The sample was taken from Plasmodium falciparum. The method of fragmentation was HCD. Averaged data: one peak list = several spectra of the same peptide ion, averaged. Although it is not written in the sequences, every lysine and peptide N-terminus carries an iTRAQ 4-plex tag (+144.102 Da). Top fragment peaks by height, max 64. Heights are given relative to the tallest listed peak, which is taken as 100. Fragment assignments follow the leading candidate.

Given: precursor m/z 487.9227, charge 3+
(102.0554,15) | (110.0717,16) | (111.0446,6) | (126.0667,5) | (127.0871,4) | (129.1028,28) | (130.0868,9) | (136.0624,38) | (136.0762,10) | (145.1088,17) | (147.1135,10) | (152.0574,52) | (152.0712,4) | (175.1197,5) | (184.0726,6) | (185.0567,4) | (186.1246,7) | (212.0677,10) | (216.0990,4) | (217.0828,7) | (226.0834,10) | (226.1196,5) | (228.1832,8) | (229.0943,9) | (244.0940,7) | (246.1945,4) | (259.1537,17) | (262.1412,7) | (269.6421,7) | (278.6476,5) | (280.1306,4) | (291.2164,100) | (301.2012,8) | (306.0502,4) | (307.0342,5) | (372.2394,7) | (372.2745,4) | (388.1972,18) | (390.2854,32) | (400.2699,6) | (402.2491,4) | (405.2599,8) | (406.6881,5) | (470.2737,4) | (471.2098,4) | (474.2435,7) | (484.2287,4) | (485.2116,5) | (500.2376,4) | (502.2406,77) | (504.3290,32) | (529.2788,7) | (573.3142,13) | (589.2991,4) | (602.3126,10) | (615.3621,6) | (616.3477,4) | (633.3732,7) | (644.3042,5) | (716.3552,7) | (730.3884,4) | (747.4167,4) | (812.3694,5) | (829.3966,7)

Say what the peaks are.
291.2164 [y1], 502.2406 [b3], 504.3290 [y3], 390.2854 [y2], 388.1972 [b2], 145.1088 [tag ion], 259.1537 [b1], 102.0554 [immonium E], 226.0834 [internal EN-H2O], 602.3126 [y9^2], 229.0943 [internal NN], 474.2435 [a3], 633.3732 [y4], 244.0940 [internal EN], 829.3966 [b6], 529.2788 [y8-NH3^2], 615.3621 [y4-H2O], 812.3694 [b6-NH3], 485.2116 [b3-NH3], 730.3884 [y5-NH3], 484.2287 [b3-H2O], 616.3477 [y4-NH3], 747.4167 [y5], 216.0990 [internal EN-CO], 372.2745 [y2-H2O]

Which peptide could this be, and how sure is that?
NENVNNENVK
Certainty: very high, 99%

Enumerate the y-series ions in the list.
y1, y2, y3, y4, y5 and y9.

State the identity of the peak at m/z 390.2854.
The ion observed at m/z 390.2854 is y2. It represents the last 2 residues (VK), charge 1+.

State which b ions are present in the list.
b1, b2, b3 and b6.